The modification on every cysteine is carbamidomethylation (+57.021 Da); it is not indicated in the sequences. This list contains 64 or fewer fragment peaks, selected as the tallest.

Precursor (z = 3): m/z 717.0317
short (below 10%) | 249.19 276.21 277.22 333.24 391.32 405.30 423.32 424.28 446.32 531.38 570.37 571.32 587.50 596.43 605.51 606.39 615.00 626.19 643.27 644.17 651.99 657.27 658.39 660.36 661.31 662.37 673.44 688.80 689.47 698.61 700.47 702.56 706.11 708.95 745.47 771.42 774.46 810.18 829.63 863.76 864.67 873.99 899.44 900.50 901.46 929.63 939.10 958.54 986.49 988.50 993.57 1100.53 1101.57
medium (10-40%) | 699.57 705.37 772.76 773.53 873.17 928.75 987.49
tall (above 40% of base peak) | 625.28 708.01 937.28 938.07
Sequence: FQESLIEKTDGQLENIER
Match probability: 99%
Other contenders: n/a
Explained intensity: 48%
Protein match: Charged multivesicular body protein 6 (A0A8W8MJJ7)
Neutral mass: 2148.073 Da
Residues the ladder does not order: F1-Q2, I6-E7, K8-D10, N15-R18
Fragment assignments:
* 531.38 = y4
* 660.36 = y5
* 773.53 = y6
* 651.99 = y11++
* 772.76 = y13++
* 829.63 = y14++
* 873.17 = y15++
* 937.28 = y16++
* 276.21 = b2
* 405.30 = b3
* 605.51 = b5
* 596.43 = b10++
* 625.28 = b11++
* 745.47 = b13++
* 810.18 = b14++
* 928.75 = y16-H2O++
* 774.46 = y6 M+1

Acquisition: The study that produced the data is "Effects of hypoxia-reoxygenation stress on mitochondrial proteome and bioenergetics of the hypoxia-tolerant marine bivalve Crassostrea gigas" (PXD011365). Organism(s): Magallana gigas. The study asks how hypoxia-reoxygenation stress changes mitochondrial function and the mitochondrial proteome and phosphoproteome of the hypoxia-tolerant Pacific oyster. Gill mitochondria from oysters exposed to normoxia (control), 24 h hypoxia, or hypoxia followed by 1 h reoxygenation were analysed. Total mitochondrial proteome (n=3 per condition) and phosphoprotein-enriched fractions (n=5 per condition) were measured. Sample conditions: material: gill mitochondria; extract: phosphoprotein-enriched mitochondrial proteins. The peptides result from digestion with trypsin. Fragment masses are of low resolution, good to about 0.5 m/z.